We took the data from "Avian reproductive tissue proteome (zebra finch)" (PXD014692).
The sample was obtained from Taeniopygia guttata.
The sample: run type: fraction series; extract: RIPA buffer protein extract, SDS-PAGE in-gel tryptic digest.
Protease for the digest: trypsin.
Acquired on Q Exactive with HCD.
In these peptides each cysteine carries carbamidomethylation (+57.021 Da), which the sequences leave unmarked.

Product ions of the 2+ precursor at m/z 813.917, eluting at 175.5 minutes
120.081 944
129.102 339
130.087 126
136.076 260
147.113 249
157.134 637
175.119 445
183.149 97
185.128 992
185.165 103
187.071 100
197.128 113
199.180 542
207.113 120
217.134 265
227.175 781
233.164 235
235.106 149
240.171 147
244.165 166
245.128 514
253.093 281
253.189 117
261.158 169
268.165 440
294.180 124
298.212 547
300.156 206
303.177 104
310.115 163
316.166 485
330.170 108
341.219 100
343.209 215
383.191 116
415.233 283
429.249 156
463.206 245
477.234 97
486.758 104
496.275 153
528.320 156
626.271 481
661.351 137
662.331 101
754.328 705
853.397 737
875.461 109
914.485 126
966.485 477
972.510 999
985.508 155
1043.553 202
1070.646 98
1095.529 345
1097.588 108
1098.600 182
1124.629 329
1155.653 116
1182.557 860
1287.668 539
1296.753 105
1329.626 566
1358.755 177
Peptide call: ALLFSELVQYCQR
Certainty: 0.99
Modifications: only the fixed ones
Calculated mass: 1625.8236 Da
Protein: Trafficking protein particle complex subunit 5 (TRAPPC5, A0A674HIE0)
Position in protein: 30-42
Species: Taeniopygia guttata
Neutral mass: 1625.819 Da
Stretches of unproven order: A1-L2
What each peak is: 120.081 = imm F, 136.076 = imm Y, 157.134 = a2+, 175.119 = y1+, 185.128 = b2+, 199.180 = int(LL-CO), 207.113 = int(FS-CO), 227.175 = int(LL), 233.164 = int(LF-CO), 235.106 = int(FS), 261.158 = int(LF), 298.212 = b3+, 303.177 = y2+, 341.219 = int(LVQ), 463.206 = y3+, 477.234 = int(LFSE), 626.271 = y4+, 661.351 = b6+, 754.328 = y5+, 853.397 = y6+, 966.485 = y7+, 1095.529 = y8+, 1182.557 = y9+, 1329.626 = y10+